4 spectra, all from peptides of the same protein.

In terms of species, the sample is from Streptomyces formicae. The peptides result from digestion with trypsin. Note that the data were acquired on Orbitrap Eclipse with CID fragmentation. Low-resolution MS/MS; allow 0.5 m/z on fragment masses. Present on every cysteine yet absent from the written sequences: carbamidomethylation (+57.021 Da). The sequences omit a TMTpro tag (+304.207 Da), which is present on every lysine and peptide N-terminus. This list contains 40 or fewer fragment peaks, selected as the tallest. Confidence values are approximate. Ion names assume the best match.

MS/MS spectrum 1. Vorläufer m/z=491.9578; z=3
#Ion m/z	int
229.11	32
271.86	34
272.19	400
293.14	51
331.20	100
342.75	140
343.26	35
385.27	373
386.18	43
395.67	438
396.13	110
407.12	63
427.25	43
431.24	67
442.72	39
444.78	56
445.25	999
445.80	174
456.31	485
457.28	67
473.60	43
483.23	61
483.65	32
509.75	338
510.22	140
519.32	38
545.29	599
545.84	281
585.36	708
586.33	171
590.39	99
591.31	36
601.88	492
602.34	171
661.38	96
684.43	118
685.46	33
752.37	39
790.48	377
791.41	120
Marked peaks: 272.19 y2, 385.27 y3, 456.31 y4, 585.36 y5, 293.14 y5²⁺, 684.43 y6, 342.75 y6²⁺, 442.72 y8²⁺, 519.32 b2, 590.39 b3, 661.38 b4, 331.20 b4²⁺, 790.48 b5, 395.67 b5²⁺, 445.25 b6²⁺, 509.75 b7²⁺, 545.29 b8²⁺, 601.88 b9²⁺, 386.18 y3 13C, 457.28 y4 13C, 586.33 y5 13C, 591.31 b3 13C, 685.46 y6 13C, 791.41 b5 13C
Match: TLAAEVEAIPR
How sure: very high

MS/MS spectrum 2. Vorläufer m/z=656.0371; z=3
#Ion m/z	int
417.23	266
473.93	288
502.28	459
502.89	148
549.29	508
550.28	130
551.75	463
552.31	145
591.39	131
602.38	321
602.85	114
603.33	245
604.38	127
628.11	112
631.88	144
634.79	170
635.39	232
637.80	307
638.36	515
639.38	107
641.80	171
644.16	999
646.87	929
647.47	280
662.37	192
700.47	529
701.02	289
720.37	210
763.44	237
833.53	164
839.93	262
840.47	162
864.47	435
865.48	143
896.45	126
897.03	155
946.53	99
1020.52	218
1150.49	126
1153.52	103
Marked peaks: 549.29 y4, 662.37 y5, 763.44 y6, 864.47 y7, 1020.52 y9, 720.37 b4, 833.53 b5, 946.53 b6, 502.28 b7²⁺, 551.75 b8²⁺, 602.38 b9²⁺, 839.93 b13²⁺, 896.45 b14²⁺, 644.16 b10-H2O²⁺, 700.47 b11-H2O²⁺, 417.23 y3-H2O or b5²⁺, 550.28 y4 13C, 865.48 y7 13C
Match: GETQILGVTTLNM[+15.9949]LR
How sure: very high

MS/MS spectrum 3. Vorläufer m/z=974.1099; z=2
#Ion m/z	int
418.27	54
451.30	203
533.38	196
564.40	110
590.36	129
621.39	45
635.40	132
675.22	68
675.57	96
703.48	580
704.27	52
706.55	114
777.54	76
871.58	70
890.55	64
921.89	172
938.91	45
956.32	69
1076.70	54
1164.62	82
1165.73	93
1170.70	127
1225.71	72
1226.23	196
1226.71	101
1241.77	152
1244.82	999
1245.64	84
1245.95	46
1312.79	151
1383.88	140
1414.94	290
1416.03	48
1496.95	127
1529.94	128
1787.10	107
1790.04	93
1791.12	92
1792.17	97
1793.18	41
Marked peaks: 451.30 y1, 564.40 y2, 635.40 y3, 706.55 y4, 777.54 y5, 890.55 y6, 1076.70 y8, 1244.82 y10, 1414.94 y12, 1529.94 y13, 418.27 b1, 533.38 b2, 590.36 b3, 703.48 b4, 871.58 b6, 1170.70 b9, 1241.77 b10, 1312.79 b11, 1383.88 b12, 1496.95 b13, 1226.71 y10-H2O, 675.57 a4, 1245.64 y10 13C, 1416.03 y12 13C
Match: LDGIPASVLAAALK
How sure: very high

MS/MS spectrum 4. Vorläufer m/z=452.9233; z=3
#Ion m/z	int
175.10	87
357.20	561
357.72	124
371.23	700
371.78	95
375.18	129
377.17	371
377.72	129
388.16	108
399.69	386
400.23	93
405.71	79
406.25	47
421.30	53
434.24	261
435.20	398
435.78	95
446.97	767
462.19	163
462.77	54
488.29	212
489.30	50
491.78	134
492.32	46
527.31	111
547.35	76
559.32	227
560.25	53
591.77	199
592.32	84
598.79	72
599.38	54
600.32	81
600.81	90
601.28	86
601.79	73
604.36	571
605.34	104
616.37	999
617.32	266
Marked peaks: 175.10 y1, 375.18 y3, 488.29 y4, 559.32 y5, 616.37 y6, 377.17 y7²⁺, 405.71 y8²⁺, 462.19 y9²⁺, 434.24 b1, 547.35 b2, 604.36 b3, 371.23 b4²⁺, 399.69 b5²⁺, 435.20 b6²⁺, 491.78 b7²⁺, 527.31 b8²⁺, 591.77 b9²⁺, 357.20 y3-H2O, 599.38 y6-NH3, 446.97 precursor-H2O³⁺, 489.30 y4 13C, 560.25 y5 13C, 605.34 b3 13C, 617.32 y6 13C
Match: EIGHGALAER
How sure: very high

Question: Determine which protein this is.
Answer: Polyribonucleotide nucleotidyltransferase (pnp, A0ABY3WHJ1).

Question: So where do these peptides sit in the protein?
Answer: TLAAEVEAIPR (350-360), GETQILGVTTLNMLR (370-384), EIGHGALAER (424-433), LDGIPASVLAAALK (539-552).

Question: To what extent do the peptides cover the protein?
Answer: 50 of the 741 residues, or 7%.